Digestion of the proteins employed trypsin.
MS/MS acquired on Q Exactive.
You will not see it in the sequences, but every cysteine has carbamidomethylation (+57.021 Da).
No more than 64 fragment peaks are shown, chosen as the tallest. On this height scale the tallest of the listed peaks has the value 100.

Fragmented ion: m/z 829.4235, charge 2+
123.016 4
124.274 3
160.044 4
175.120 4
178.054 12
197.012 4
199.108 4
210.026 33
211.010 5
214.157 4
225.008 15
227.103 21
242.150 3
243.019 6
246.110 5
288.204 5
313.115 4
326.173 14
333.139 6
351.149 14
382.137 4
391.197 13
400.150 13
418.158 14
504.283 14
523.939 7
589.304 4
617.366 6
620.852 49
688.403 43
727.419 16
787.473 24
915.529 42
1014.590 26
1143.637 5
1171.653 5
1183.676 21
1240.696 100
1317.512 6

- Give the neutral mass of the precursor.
  The expression (m/z − 1.00728) × 2 evaluates to 1656.832 Da.

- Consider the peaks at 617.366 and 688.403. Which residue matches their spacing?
  Gap: 71.037 | Match: alanine (A) | Residue mass: 71.037

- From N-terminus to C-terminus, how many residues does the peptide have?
  Residues: 16.

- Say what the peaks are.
  175.120: y1; 391.197: y3; 504.283: y4; 617.366: y5; 688.403: y6; 787.473: y7; 915.529: y8; 1014.590: y9; 1143.637: y10; 1240.696: y11; 620.852: y11++; 418.158: b5; 313.115: b4-H2O; 400.150: b5-H2O; 246.110: a3; 199.108: int. PE-CO; 227.103: int. PE; 326.173: int. PEV

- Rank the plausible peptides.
  GDTGSPEVQVAILSER (99%)